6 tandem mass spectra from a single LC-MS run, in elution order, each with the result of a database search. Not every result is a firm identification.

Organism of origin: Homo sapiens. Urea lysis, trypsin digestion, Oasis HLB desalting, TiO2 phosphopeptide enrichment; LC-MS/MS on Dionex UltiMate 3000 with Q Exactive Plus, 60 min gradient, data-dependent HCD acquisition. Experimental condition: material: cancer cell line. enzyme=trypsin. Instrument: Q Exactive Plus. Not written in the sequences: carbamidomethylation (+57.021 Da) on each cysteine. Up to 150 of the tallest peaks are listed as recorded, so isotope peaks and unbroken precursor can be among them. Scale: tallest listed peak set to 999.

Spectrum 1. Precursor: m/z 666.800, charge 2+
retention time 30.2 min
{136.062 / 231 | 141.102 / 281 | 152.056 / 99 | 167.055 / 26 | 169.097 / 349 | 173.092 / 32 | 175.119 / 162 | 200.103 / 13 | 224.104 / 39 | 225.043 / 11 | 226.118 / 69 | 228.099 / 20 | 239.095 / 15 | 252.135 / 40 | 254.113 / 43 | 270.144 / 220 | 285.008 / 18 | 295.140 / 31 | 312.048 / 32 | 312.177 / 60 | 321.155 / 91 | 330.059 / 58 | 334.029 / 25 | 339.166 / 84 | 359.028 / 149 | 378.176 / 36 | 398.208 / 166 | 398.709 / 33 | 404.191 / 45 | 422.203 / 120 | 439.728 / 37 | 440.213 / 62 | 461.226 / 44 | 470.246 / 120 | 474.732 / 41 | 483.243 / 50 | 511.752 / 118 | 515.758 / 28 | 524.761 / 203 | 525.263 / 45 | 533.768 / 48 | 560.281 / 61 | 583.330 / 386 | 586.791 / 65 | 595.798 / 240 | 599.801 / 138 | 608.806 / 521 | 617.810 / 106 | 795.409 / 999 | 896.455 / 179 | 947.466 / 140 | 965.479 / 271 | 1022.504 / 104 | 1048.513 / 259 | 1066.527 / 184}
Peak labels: {"175.119": "y1 +R", "312.177": "y2 +H", "470.246": "y4 +AS", "583.330": "y5 +L", "795.409": "y7 +PD", "398.208": "y7++", "169.097": "b2 +PA", "270.144": "b3 +T", "439.728": "y8-H3PO4++", "965.479": "y9-H3PO4", "483.243": "y9-H3PO4++", "1066.527": "y10-H3PO4", "533.768": "y10-H3PO4++", "252.135": "b3-H2O", "339.166": "b4-H2O", "440.213": "b5-H3PO4", "141.102": "a2", "617.810": "precursor-H3PO4++", "173.092": "internal AT", "398.709": "y7++ 13C"}
Interpretation: PATST(+79.97)PDLASHR
Conf.: weak
Alternatives: PATS(+79.97)TPDLASHR (weak)
From protein: Tyrosine-protein phosphatase non-receptor type 14 (PTPN14, Q15678)
Taxon: Homo sapiens

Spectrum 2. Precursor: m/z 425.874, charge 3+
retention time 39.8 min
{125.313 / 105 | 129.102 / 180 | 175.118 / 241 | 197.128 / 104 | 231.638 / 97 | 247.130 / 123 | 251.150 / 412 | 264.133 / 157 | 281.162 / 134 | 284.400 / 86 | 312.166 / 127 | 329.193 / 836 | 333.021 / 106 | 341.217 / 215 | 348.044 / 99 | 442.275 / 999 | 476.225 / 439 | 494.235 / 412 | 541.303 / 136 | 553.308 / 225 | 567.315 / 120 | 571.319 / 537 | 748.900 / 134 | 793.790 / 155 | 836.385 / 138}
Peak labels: {"175.118": "y1 +R", "329.193": "y3 +GP", "442.275": "y4 +L", "571.319": "y5 +E", "251.150": "b2 +LH", "312.166": "y3-NH3", "553.308": "y5-H2O", "494.235": "b5-H3PO4"}
Interpretation: LHSS(+79.97)SLELGPR
Conf.: weak
Alternatives: LHS(+79.97)SSLELGPR (very weak); LHSSS(+79.97)LELGPR (very weak)
From protein: Cerebellar degeneration-related protein 2-like (CDR2L, Q86X02)
Taxon: Homo sapiens

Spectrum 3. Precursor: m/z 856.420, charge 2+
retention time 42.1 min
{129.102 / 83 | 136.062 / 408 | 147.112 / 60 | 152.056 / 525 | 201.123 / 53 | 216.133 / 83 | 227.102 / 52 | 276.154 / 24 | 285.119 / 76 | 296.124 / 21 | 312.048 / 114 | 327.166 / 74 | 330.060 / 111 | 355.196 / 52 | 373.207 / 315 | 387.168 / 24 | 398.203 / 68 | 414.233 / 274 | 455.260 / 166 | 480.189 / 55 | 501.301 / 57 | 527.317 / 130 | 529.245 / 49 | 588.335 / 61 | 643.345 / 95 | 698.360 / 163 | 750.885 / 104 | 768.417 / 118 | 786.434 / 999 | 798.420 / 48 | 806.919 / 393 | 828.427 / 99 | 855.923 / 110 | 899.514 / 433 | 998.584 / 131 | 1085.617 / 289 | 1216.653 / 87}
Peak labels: {"147.112": "y1 +K", "276.154": "y2 +E", "373.207": "y3 +P", "501.301": "y4 +K", "588.335": "y5 +S", "786.434": "y7 +PT", "899.514": "y8 +L", "998.584": "y9 +V", "1085.617": "y10 +S", "1216.653": "y11 +M", "201.123": "b2 +LS", "129.102": "y1-H2O", "355.196": "y3-H2O", "768.417": "y7-H2O", "643.345": "y12-H3PO4++", "750.885": "y14-H3PO4++", "398.203": "b4-H3PO4", "529.245": "b5-H3PO4", "828.427": "b8-H3PO4", "216.133": "internal SK", "227.102": "internal PE", "414.233": "internal PTSK"}
Interpretation: LSQS(+79.97)MSVLPTSKPEK
Conf.: very strong
Alternatives: none close
Explained intensity: 60%
From protein: Rab11 family-interacting protein 1 (RAB11FIP1, Q6WKZ4)
Taxon: Homo sapiens
Specificity: one end was not made by the enzyme
Order taken from the database: L1-S2, Q3-S4, P9-T10

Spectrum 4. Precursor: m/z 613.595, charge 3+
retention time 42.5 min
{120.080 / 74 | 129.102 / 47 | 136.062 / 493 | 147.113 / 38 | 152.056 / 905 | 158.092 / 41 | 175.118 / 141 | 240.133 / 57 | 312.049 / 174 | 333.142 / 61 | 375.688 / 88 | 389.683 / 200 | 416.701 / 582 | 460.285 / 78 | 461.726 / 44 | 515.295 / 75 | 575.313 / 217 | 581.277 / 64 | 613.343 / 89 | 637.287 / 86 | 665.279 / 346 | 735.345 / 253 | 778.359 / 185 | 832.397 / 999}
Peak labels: {"175.118": "y1 +R", "460.285": "y4 +TLA", "575.313": "y5 +D", "735.345": "y6 +C", "832.397": "y7 +P", "416.701": "y7++", "158.092": "y1-NH3", "665.279": "b6-H3PO4", "333.142": "b6-H3PO4++", "778.359": "b7-H3PO4", "389.683": "b7-H3PO4++", "120.080": "imm. F"}
Interpretation: SFS(+79.97)SHHLMPCDTLAR
Conf.: very weak
Alternatives: S(+79.97)FSSHHLMPCDTLAR (very weak); SFSS(+79.97)HHLMPCDTLAR (very weak)
From protein: Rho GTPase-activating protein 23 (ARHGAP23, Q9P227)
Taxon: Homo sapiens

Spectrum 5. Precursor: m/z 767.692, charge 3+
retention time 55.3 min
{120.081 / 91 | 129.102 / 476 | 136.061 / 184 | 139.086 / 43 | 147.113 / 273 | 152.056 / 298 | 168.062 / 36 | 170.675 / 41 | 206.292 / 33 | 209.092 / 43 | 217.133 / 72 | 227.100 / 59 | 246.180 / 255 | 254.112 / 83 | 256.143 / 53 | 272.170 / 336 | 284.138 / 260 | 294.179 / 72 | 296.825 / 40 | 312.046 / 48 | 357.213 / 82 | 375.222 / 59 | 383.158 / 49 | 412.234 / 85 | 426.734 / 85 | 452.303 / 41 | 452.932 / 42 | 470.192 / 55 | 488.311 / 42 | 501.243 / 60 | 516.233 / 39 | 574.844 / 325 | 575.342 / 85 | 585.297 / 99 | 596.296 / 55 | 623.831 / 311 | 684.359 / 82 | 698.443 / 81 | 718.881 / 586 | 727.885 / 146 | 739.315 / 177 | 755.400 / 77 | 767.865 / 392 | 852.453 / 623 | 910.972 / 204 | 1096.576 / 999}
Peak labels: {"272.170": "y2 +PR", "585.297": "y5 +SPE", "684.359": "y6 +V", "755.400": "y7 +A", "852.453": "y8 +P", "426.734": "y8++", "1096.576": "y10 +PF", "910.972": "y16++", "254.112": "b3-H3PO4", "383.158": "b4-H3PO4", "412.234": "internal PWK", "120.081": "imm. F"}
Interpretation: S(+79.97)PSESPEPWKPFPAVSPEPR
Conf.: moderate
Alternatives: SPS(+79.97)ESPEPWKPFPAVSPEPR (very weak)
From protein: Chromosome alignment-maintaining phosphoprotein 1 (CHAMP1, Q96JM3)
Taxon: Homo sapiens

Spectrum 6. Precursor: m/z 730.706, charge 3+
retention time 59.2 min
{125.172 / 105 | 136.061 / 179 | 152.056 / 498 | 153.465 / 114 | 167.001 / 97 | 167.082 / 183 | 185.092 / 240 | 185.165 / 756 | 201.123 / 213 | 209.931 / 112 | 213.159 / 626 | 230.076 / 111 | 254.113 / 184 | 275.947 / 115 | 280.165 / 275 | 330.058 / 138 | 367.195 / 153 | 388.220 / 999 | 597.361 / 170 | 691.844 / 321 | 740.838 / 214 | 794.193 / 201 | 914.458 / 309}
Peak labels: {"388.220": "y4", "740.838": "y14++", "213.159": "b2 +VL", "597.361": "b6", "914.458": "y9-H3PO4", "691.844": "y14-H3PO4++", "185.165": "a2", "167.082": "internal SP-H2O", "185.092": "internal SP", "201.123": "internal LS"}
Interpretation: VLLSPSIPSVGQDQTLS(+79.97)PGSK
Conf.: moderate
Alternatives: VLLSPSIPSVGQDQT(+79.97)LSPGSK (very weak)
From protein: Apoptosis-stimulating of p53 protein 2 (TP53BP2, Q13625)
Taxon: Homo sapiens